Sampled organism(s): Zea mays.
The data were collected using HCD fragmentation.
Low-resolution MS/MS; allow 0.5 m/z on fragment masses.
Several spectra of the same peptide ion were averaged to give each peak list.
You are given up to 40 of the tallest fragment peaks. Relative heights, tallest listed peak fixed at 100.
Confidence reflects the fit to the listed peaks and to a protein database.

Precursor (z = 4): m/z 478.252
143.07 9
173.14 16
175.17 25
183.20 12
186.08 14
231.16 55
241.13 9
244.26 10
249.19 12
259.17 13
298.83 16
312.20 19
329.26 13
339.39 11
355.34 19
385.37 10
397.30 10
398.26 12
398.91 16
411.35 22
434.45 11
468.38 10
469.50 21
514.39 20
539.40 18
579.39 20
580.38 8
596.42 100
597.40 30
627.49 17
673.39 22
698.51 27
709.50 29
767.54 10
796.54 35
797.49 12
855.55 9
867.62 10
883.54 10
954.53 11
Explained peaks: {"596.42": "y5", "796.54": "y7", "597.40": "y5 13C", "709.50": "y6", "175.17": "y1", "411.35": "y3", "673.39": "b5-H2O", "579.39": "y5-NH3 or b16^3", "355.34": "y6^2", "312.20": "y2", "539.40": "y4", "298.83": "y5^2", "398.91": "y7^2", "259.17": "b2-H2O", "249.19": "a2", "797.49": "y7 13C", "954.53": "b8-H2O", "434.45": "y8^2", "883.54": "b7-H2O", "867.62": "y8"}
Peptide call: EFEERPIAAASLGQVHR (0.99)
Modifications: none | Molecular formula: C83H132N26O26 | Monoisotopic mass: 1908.9806 Da | Matched intensity: 60%